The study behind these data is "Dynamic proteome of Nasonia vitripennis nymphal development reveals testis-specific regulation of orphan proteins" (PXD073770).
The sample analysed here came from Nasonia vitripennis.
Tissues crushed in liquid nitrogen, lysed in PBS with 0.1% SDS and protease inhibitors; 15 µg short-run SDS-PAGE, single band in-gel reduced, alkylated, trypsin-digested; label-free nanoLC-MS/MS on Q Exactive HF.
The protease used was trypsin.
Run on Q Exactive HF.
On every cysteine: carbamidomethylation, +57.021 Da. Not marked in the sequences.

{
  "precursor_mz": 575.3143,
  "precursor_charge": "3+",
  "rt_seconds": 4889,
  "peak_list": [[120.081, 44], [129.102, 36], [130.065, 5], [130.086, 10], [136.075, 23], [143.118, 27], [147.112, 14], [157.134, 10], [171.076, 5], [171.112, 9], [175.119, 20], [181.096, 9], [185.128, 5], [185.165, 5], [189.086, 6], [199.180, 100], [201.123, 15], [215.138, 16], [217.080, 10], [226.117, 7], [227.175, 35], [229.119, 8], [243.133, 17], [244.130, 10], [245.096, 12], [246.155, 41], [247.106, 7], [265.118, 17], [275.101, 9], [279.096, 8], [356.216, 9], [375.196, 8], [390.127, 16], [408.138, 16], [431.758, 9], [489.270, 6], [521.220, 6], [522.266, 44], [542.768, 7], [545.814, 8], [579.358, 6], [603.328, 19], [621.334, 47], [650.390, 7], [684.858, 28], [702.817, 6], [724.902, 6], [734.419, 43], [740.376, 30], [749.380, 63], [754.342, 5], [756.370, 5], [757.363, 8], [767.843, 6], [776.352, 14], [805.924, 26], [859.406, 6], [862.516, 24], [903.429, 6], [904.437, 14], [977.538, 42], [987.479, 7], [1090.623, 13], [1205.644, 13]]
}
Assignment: LLEYDIDKLVFEAR
Probability: 99%
Other candidates: none close
Mods: none
Elemental formula: C80H126N18O24
Calculated monoisotopic mass: 1722.9192 Da
Explained intensity: 72%
Peak identities: 199.180 = a2, 749.380 = y12++, 621.334 = y5, 120.081 = F immonium, 522.266 = y4, 734.419 = y6, 977.538 = y8, 246.155 = y2, 227.175 = b2, 740.376 = y12-H2O++, 684.858 = y11++, 805.924 = y13++, 862.516 = y7, 136.075 = Y immonium, 175.119 = y1, 603.328 = y10++, 243.133 = int LE, 408.138 = int EYD, 390.127 = int EYD-H2O, 215.138 = int LE-CO, 201.123 = int DI-CO, 1205.644 = y10, 1090.623 = y9, 244.130 = int DK, 431.758 = y7++, 356.216 = b3, 545.814 = y9++, 229.119 = int DI, 279.096 = int YD, 375.196 = y3, 521.220 = int LEYD, 489.270 = y8++